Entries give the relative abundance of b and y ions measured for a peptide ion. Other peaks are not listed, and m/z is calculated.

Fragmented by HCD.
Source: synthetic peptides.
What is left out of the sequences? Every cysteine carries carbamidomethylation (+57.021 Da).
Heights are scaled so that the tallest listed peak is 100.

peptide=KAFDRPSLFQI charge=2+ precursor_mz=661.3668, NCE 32
132.1019 14 y1
200.1394 14 b2
260.1605 23 y2
347.2078 6 b3
401.7140 4 b7++
407.2289 6 y3
458.2560 24 b8++
462.2347 13 b4
531.7902 51 b9++
595.8195 75 b10++
618.3358 28 b5
704.3978 8 y6
715.3886 3 b6
802.4206 10 b7
860.4988 24 y7
915.5047 51 b8
975.5258 20 y8
1062.5731 100 b9
1122.5942 68 y9
1190.6317 14 b10
1193.6313 68 y10

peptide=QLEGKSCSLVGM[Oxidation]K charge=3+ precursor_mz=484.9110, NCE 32
147.1128 34 y1
225.6227 8 y4++
242.1499 8 b2
282.1647 1 y5++
294.1482 18 y2
351.1697 100 y3
405.6960 3 y7++
428.2140 3 b4
450.2381 92 y4
513.2595 11 y9++
541.7703 55 y10++
551.7817 3 b10++
563.3221 23 y5
606.2916 38 y11++
650.3542 27 y6
653.8101 4 b12++
662.8336 10 y12++
810.3848 14 y7
897.4169 32 y8

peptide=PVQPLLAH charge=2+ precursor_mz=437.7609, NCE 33
156.0768 100 y1
197.1284 31 b2
227.1139 35 y2
325.1870 20 b3
340.1979 18 y3
453.2820 7 y4
535.3239 3 b5
550.3348 34 y5
678.3933 2 y6
777.4617 5 y7

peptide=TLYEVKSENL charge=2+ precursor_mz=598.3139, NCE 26
132.1019 5 y1
215.1390 48 b2
246.1448 4 y2
378.2024 7 b3
491.2480 12 y8++
507.2449 5 b4
532.7666 2 b9++
547.7900 1 y9++
590.3144 20 y5
606.3134 3 b5
689.3828 25 y6
818.4254 29 y7
950.4829 3 b8
981.4888 100 y8
1064.5259 4 b9
1094.5729 1 y9

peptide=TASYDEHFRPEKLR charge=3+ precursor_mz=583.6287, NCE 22
173.0921 24 b2
175.1190 1 y1
260.1241 4 b3
473.2851 2 y7++
541.8145 3 y8++
554.2463 2 b9++
606.3358 5 y9++
642.3933 2 y5
663.8493 12 y10++
745.3810 18 y11++
788.8970 100 y12++
824.4155 7 y13++

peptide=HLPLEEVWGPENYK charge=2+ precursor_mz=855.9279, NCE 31
147.1128 2 y1
251.1503 100 b2
310.1761 3 y2
424.2191 4 y3
650.3144 13 y5
707.3359 27 y6
719.3723 2 b6
730.8564 6 y12++
787.3985 3 y13++
818.4407 4 b7
893.4152 21 y7
992.4836 7 y8
1004.5200 3 b8
1061.5415 2 b9
1121.5262 4 y9
1250.5688 5 y10
1287.6368 1 b11
1363.6528 2 y11
1460.7056 66 y12

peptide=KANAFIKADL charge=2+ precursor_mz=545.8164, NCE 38
132.1019 38 y1
200.1394 31 b2
247.1288 42 y2
314.1823 12 b3
385.2194 15 b4
422.7556 12 b8++
446.2609 100 y4
480.2691 15 b9++
532.2878 46 b5
559.3450 27 y5
645.3719 81 b6
706.4134 8 y6
773.4669 15 b7
777.4505 4 y7
891.4935 8 y8
962.5306 15 y9

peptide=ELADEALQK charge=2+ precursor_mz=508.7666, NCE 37
147.1128 42 y1
243.1339 52 b2
275.1714 77 y2
314.1711 9 b3
388.2554 56 y3
429.1980 28 b4
459.2926 68 y4
588.3351 69 y5
629.2777 2 b6
703.3621 88 y6
774.3992 100 y7
887.4833 4 y8

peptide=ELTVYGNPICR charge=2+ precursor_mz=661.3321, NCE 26
175.1190 3 y1
243.1339 13 b2
335.1496 6 y2
344.1816 17 b3
440.2107 9 y7++
443.2500 7 b4
489.7449 3 y8++
540.2687 7 y9++
545.2864 30 y4
606.3134 3 b5
659.3293 10 y5
716.3508 68 y6
777.3777 1 b7
879.4141 100 y7
978.4825 21 y8
1079.5303 20 y9

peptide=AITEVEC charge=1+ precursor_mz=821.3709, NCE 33
179.0485 80 y1
185.1284 57 b2
286.1761 60 b3
308.0911 51 y2
407.1595 36 y3
415.2187 100 b4
514.2871 27 b5